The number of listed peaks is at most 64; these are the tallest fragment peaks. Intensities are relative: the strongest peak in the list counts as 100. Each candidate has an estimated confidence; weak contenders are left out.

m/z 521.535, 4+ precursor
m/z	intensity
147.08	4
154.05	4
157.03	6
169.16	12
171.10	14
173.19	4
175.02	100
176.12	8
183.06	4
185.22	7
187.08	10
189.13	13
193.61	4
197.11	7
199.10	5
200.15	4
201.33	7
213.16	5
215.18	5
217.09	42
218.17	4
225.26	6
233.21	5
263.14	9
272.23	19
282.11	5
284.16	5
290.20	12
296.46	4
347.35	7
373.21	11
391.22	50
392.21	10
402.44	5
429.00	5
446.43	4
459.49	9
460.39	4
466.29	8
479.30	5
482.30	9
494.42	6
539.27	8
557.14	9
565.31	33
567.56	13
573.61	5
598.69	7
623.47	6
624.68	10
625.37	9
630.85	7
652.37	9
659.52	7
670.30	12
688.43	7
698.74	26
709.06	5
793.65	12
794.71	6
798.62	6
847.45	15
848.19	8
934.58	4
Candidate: SSDTPSIFDIARPLHVSLK (very high, 99%)
Calculated mass: 2082.1110 Da
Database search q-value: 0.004
Residues whose order the peaks leave open: S6-I7, F8-D9, I10-R12, P13-H15, S17-K19
Marked peaks:
347.35 y3
446.43 y4
793.65 y7
567.56 y10(2+)
698.74 y12(2+)
466.29 y12(3+)
798.62 y14(2+)
847.45 y15(2+)
565.31 y15(3+)
175.02 b2
290.20 b3
391.22 b4
688.43 b7
272.23 b3-H2O
373.21 b4-H2O
670.30 b7-H2O
392.21 b4 isotope
794.71 y7 isotope

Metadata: The specimen is from Gallus gallus. The study uses SILAC-based quantitative proteomics to characterise the protein composition of the mitotic chromosome scaffold in chicken cells. Heavy-labelled (Arg10/Lys8) and light samples are mixed and measured together, so each run holds several conditions. The digest was prepared with trypsin. Instrument | LTQ Orbitrap Velos. Expect fragment mass errors of up to 0.5 m/z.